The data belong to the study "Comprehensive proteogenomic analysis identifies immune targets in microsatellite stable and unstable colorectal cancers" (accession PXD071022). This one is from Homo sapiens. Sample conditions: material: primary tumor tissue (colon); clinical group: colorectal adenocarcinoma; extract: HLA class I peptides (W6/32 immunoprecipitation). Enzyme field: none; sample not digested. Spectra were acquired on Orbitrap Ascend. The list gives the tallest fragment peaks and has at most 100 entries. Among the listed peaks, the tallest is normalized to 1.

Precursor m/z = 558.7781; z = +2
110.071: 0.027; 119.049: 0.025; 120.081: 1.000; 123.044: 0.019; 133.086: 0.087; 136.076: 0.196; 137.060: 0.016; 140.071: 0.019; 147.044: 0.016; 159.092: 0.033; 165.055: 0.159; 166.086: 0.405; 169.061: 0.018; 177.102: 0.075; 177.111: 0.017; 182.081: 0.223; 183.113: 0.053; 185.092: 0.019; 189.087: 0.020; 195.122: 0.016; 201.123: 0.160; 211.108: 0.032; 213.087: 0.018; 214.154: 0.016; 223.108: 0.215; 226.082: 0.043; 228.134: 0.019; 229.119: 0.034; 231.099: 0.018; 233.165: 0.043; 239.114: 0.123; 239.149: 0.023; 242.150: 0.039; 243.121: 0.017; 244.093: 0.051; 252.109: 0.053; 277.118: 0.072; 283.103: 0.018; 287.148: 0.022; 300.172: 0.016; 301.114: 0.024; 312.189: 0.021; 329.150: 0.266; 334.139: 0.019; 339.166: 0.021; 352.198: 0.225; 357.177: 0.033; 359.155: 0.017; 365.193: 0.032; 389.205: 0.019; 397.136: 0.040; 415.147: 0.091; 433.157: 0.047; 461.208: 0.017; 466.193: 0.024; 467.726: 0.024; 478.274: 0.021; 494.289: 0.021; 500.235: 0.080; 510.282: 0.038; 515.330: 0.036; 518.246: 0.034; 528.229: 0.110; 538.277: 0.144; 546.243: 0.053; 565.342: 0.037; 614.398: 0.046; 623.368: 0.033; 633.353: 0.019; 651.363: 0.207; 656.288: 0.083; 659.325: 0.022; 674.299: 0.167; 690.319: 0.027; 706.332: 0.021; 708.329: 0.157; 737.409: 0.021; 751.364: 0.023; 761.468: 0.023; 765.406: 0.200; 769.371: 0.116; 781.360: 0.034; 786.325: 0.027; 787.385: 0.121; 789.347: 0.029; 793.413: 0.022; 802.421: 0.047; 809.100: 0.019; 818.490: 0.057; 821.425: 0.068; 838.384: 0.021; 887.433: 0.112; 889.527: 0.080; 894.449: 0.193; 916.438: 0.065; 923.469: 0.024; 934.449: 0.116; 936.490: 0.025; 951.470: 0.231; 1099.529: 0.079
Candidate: THLWLNEGF, 99%
PTMs: none | Theoretical neutral mass: 1115.5400 Da | Mass error: +1.5 ppm | Explained intensity: 47% | Bond coverage: 7 of 8 | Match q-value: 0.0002 | Protein match: Puromycin-sensitive aminopeptidase (NPEPPS, P55786) | Position in protein: 369-377 | Protein's organism: Homo sapiens | Observed mass: 1115.542 Da | Order taken from the database: T1-H2
Annotated peaks: 166.086 [y(1) +F] | 223.108 [y(2) +G] | 466.193 [y(4) +NE] | 239.114 [b(2) +TH] | 352.198 [b(3) +L] | 538.277 [b(4) +W] | 651.363 [b(5) +L] | 765.406 [b(6) +N] | 894.449 [b(7) +E] | 951.470 [b(8) +G] | 334.139 [y(3)-18] | 633.353 [b(5)-18] | 934.449 [b(8)-17] | 467.726 [b(8)-17^2] | 510.282 [a(4)] | 623.368 [a(5)] | 737.409 [a(6)] | 923.469 [a(8)] | 226.082 [int. NE-18] | 228.134 [int. LN] | 244.093 [int. NE] | 283.103 [int. NEG-18] | 300.172 [int. LW] | 301.114 [int. NEG] | 339.166 [int. LNE-18] | 357.177 [int. LNE] | 110.071 [immonium H] | 120.081 [immonium F] | 159.092 [immonium W]